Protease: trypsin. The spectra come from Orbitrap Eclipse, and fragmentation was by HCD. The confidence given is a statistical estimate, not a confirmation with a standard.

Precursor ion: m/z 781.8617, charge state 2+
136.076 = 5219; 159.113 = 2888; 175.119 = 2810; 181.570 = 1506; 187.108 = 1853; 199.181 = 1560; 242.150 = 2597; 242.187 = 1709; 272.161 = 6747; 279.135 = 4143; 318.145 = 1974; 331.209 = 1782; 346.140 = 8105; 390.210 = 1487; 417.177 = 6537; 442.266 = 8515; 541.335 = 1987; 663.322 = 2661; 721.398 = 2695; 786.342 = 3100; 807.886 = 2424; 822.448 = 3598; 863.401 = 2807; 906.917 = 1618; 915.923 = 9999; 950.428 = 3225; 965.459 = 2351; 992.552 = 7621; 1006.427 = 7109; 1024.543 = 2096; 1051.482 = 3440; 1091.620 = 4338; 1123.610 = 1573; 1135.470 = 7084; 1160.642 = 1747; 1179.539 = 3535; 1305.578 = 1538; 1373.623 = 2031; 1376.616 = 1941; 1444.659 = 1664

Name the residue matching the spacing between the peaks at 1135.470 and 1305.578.
Gap: 170.108 | Match: lysine (K) with acetylation | Residue mass: 170.106

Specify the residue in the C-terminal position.
Arginine, symbol R.

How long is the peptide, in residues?
Its length is 13 residues.

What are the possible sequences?
SVAK[Acetyl]EGYGYFEDR (confidence 0.99)

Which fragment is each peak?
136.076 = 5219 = immonium Y; 159.113 = 2888 = a2+; 175.119 = 2810 = y1+; 181.570 = 1506 = unknown; 187.108 = 1853 = b2+; 199.181 = 1560 = unknown; 242.150 = 2597 = unknown; 242.187 = 1709 = unknown; 272.161 = 6747 = unknown; 279.135 = 4143 = unknown; 318.145 = 1974 = unknown; 331.209 = 1782 = unknown; 346.140 = 8105 = unknown; 390.210 = 1487 = unknown; 417.177 = 6537 = unknown; 442.266 = 8515 = unknown; 541.335 = 1987 = unknown; 663.322 = 2661 = unknown; 721.398 = 2695 = unknown; 786.342 = 3100 = y6+; 807.886 = 2424 = unknown; 822.448 = 3598 = unknown; 863.401 = 2807 = unknown; 906.917 = 1618 = unknown; 915.923 = 9999 = unknown; 950.428 = 3225 = unknown; 965.459 = 2351 = unknown; 992.552 = 7621 = unknown; 1006.427 = 7109 = y8+; 1024.543 = 2096 = unknown; 1051.482 = 3440 = unknown; 1091.620 = 4338 = unknown; 1123.610 = 1573 = unknown; 1135.470 = 7084 = y9+; 1160.642 = 1747 = unknown; 1179.539 = 3535 = unknown; 1305.578 = 1538 = y10+; 1373.623 = 2031 = unknown; 1376.616 = 1941 = y11+; 1444.659 = 1664 = unknown

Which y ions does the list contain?
y1, y6, y8, y9, y10 and y11.

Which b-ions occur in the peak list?
b2.